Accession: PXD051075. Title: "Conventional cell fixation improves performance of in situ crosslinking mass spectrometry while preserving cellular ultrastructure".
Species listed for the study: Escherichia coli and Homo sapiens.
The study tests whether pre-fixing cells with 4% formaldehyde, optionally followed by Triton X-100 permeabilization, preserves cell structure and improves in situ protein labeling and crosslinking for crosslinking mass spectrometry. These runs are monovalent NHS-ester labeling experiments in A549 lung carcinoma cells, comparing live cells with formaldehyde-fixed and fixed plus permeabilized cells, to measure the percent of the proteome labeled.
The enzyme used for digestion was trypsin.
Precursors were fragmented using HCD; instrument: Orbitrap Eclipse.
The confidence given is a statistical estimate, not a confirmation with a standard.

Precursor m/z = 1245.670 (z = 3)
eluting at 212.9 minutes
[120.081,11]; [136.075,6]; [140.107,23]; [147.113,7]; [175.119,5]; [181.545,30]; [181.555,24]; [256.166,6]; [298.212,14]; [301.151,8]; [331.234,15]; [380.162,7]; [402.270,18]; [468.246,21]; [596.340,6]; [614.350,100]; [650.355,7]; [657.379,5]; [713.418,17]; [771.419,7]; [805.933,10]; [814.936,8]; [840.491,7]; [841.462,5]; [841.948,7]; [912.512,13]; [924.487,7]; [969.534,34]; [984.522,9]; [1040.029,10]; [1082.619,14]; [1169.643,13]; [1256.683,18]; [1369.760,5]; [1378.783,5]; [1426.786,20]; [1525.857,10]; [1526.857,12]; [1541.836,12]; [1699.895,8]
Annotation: 120.081: imm(F); 136.075: imm(Y); 147.113: y_1+; 256.166: internal-K[Propionyl]A; 298.212: b_2+; 331.234: y_2+; 402.270: y_3+; 468.246: internal-PDAK[Propionyl]; 596.340: y_5-H2O+; 614.350: y_5+; 650.355: b_11++; 713.418: y_6+; 771.419: b_13++; 805.933: b_14-H2O++; 814.936: b_14++; 840.491: b_7+; 912.512: y_8+; 969.534: y_9+; 1040.029: b_18-H2O++; 1082.619: y_10+; 1169.643: y_11+; 1256.683: y_12+; 1369.760: y_13+; 1426.786: y_14+; 1525.857: y_15+; 1526.857: y_15+ 13C; 1541.836: b_13+; 1699.895: b_15+
Peptide matches:
- LK[Propionyl]ASLDRPFTNLESAFYSIVGLSSLGAQVPDAK[Propionyl]K (0.90)
Modifications: propionylation on K2 and propionylation on K33 | Calculated mass: 3733.9931 Da | Measured neutral mass: 3733.988 Da